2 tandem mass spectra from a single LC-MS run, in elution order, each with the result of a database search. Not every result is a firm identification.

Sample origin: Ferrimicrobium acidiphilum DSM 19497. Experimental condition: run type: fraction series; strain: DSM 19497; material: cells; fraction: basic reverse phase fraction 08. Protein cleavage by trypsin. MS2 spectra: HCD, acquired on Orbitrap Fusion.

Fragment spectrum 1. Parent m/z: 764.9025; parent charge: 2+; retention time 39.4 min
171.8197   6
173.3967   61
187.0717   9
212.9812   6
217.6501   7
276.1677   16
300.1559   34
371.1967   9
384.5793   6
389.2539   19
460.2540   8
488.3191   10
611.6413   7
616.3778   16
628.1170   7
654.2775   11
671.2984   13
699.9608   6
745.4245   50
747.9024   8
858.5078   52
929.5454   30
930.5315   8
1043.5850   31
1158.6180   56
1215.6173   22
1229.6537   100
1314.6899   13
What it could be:
1. DAIADNALQ(deam)QVLTR - high
Bond coverage: 11 of 13; From protein: Isocitrate dehydrogenase [NADP] (icd2, A0A0D8FUQ2); Neutral mass: 1527.790 Da; Residues the ladder does not order: D1-A2, T13-R14
Interpreted peaks:
m/z 1229.65: y11
m/z 1158.62: y10
m/z 858.51: y7
m/z 745.42: y6
m/z 300.16: b3
m/z 1043.59: y9
m/z 929.55: y8
m/z 389.25: y3
m/z 616.38: y5
m/z 276.17: y2
m/z 671.30: b7
m/z 654.28: b7-NH3
m/z 488.32: y4
m/z 187.07: b2
m/z 371.20: b4

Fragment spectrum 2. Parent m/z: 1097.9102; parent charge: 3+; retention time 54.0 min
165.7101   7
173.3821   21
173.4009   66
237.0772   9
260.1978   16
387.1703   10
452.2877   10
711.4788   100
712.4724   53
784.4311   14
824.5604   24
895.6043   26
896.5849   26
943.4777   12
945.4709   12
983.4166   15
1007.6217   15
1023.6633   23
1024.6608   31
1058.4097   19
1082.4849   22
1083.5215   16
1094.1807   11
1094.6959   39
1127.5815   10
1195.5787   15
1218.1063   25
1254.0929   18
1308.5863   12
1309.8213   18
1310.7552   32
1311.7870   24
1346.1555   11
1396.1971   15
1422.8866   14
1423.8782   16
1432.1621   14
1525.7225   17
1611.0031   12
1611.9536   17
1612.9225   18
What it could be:
1. AMTTFSSQQ(deam)VLMQAGVGMLSQAQALPQLILK - low
2. AMTTFSSQ(deam)QVLMQAGVGMLSQAQALPQLILK - low
The peaks do not settle the modification site.
From protein: Flagellin (hag, A0A0D8FYD3); Neutral mass: 3290.709 Da
Interpreted peaks, assuming the first:
m/z 711.48: y6
m/z 1094.70: y10
m/z 895.60: y8
m/z 824.56: y7
m/z 1023.66: y9
m/z 1082.48: b10
m/z 1525.72: b14
m/z 1423.88: y13 isotope
m/z 260.20: y2
m/z 1195.58: b11
m/z 983.42: b9
m/z 1422.89: y13
m/z 1308.59: b12-H2O
m/z 387.17: b4-H2O
m/z 452.29: internal LPQL